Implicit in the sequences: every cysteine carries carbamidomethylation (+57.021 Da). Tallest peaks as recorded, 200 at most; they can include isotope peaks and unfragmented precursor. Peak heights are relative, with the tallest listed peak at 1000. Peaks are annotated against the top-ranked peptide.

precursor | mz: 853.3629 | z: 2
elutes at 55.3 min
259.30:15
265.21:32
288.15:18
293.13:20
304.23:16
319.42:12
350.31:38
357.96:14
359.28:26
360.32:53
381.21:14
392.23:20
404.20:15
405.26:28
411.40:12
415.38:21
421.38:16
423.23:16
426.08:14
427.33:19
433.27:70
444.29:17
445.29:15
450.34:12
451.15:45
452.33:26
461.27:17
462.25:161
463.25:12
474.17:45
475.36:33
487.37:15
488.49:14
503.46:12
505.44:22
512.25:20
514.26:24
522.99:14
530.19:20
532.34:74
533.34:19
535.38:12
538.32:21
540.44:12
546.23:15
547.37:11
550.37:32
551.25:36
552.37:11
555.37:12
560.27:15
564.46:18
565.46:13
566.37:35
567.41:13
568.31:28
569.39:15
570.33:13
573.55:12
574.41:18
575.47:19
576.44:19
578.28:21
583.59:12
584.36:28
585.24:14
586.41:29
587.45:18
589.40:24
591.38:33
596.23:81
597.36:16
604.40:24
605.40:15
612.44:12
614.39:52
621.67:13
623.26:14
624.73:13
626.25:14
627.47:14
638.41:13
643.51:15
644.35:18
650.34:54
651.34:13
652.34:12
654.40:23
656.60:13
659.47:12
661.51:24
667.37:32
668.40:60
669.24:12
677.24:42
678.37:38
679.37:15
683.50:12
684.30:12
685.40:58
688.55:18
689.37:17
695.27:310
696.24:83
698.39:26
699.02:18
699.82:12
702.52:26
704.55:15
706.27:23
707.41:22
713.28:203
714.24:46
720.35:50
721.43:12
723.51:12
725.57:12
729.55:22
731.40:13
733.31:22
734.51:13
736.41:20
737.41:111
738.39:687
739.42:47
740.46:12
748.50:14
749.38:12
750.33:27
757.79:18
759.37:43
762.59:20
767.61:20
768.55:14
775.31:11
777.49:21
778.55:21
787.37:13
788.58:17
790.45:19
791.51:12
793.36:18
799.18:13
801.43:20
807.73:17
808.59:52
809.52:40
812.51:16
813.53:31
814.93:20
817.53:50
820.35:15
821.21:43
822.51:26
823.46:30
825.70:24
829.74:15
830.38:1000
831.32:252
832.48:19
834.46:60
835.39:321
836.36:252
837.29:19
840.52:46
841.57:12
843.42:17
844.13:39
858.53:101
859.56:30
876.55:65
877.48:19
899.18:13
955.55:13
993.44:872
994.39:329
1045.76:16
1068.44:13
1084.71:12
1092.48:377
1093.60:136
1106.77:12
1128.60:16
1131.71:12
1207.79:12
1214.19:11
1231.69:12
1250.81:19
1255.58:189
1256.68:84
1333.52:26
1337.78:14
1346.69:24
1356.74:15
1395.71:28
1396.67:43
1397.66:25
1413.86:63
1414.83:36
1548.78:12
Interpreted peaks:
360.32 → y4
604.40 → y6 +ED
733.31 → y7 +E
830.38 → y8 +P
993.44 → y9 +Y
1092.48 → y10 +V
1255.58 → y11 +Y
451.15 → b4
614.39 → b5 +Y
713.28 → b6 +V
1346.69 → b11
1395.71 → y13-H2O
1396.67 → y13-NH3
433.27 → b4-H2O
596.23 → b5-H2O
695.27 → b6-H2O
858.53 → b7-H2O
265.21 → a2
685.40 → a6
597.36 → b5-H2O M+1
696.24 → b6-H2O M+1
714.24 → b6 M+1
734.51 → y7 M+1
831.32 → y8 M+1
859.56 → b7-H2O M+1
994.39 → y9 M+1
1093.60 → y10 M+1
1256.68 → y11 M+1
1397.66 → y13-NH3 M+1
Peptide call: YEGTYVYPEEDGGAR - 90%
Molecular formula: C75H104N18O28
Monoisotopic mass: 1704.7267 Da
Precursor mass error: -9.1 ppm
Protein: TonB-dependent receptor (MXAN_0518, Q1DEY6)
Protein positions: 612-626
Species: Myxococcus xanthus
Order not fixed by the main ion series: Y1-T4, E10-D11, G12-R15

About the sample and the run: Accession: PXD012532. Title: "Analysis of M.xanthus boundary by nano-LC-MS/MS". organism=Myxococcus xanthus DK 1622. Colony cells at interaction zone scraped from CTT agar, sonicated in PBS, reduced/alkylated, filter desalted, trypsin in-solution digest, ZipTip C18; nano-LC C18 (Reprosil) 120 min gradient, LTQ Orbitrap Velos Pro, DDA top10 CID. Recorded for this sample: strain: DK1622; material: colony cells from interaction zone; medium: CTT agar (1.5%); pairing: wild type with wild type (non-boundary); genotype: wild type. Digestion: trypsin. These are CID spectra acquired on LTQ Orbitrap Velos. The fragment scans are low resolution (about ±0.5 m/z).